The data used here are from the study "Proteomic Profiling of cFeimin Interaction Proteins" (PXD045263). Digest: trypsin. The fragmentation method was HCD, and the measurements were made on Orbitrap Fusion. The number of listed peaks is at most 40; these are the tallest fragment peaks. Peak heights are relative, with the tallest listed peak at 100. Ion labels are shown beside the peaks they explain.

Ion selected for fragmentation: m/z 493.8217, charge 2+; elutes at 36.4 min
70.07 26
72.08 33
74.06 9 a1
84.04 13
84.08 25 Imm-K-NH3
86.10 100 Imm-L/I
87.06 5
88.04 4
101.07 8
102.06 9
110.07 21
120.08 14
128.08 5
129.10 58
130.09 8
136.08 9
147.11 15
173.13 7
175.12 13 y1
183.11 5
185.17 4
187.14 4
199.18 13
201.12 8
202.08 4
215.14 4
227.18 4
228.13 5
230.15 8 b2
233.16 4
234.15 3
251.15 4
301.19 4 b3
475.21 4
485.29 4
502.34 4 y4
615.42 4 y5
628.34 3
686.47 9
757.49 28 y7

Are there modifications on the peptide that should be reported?
None.

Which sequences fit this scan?
TKAALTIIR, probability 99%

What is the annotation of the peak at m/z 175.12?
The signal at m/z 175.12 corresponds to y1, namely the last residue (R), charge 1+.

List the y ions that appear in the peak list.
y1, y4, y5 and y7.